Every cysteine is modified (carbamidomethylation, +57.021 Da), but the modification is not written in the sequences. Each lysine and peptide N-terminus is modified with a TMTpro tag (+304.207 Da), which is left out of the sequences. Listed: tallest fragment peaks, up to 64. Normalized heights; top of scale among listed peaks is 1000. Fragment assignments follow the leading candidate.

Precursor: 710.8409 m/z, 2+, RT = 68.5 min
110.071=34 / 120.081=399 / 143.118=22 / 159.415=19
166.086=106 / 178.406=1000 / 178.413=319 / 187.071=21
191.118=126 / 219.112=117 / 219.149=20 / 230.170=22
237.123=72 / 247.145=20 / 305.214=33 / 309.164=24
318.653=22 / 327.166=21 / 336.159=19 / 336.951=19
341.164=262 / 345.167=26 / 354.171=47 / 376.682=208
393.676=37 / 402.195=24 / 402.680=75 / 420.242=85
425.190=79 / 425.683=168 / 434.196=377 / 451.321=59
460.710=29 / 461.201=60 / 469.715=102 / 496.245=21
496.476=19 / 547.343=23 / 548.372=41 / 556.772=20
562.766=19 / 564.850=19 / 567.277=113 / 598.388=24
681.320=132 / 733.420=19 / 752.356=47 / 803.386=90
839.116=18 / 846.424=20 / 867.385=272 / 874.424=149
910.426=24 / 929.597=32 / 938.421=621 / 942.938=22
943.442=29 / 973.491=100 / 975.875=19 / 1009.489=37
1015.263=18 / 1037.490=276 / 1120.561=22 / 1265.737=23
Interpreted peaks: 166.09 y1 | 237.12 y2 | 420.24 b1 | 567.28 b2 | 681.32 b3 | 752.36 b4 | 867.39 b5 | 938.42 b6 | 1037.49 b7 | 219.11 y2-H2O | 803.39 b5-CH4SO | 874.42 b6-CH4SO | 973.49 b7-CH4SO | 1120.56 b8-CH4SO | 910.43 a6 | 1009.49 a7 | 120.08 imm F | 305.21 whole tag
Top candidate: DM(ox)NADAVFAF, confident, 99%
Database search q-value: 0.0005 | Protein match: Bifunctional 3'-phosphoadenosine 5'-phosphosulfate synthase 1 (PAPSS1, O43252) | Location: 409-418 | Taxon: Homo sapiens | Specificity: one end was not made by the enzyme

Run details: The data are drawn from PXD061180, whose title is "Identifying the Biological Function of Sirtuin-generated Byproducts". Material from Homo sapiens was analysed. Recorded for this sample: strain: HCT116; material: cell lysate; extract: soluble fraction after 48-58 °C heat gradient; multiplexed treatments: water control, O-acetyl-ADP-ribose, ADP-ribose, nicotinamide, NAD, AMP (1 mM each). Digestion protease: trypsin. Mass spectrometer: Orbitrap Fusion Lumos. Fragmentation method: HCD.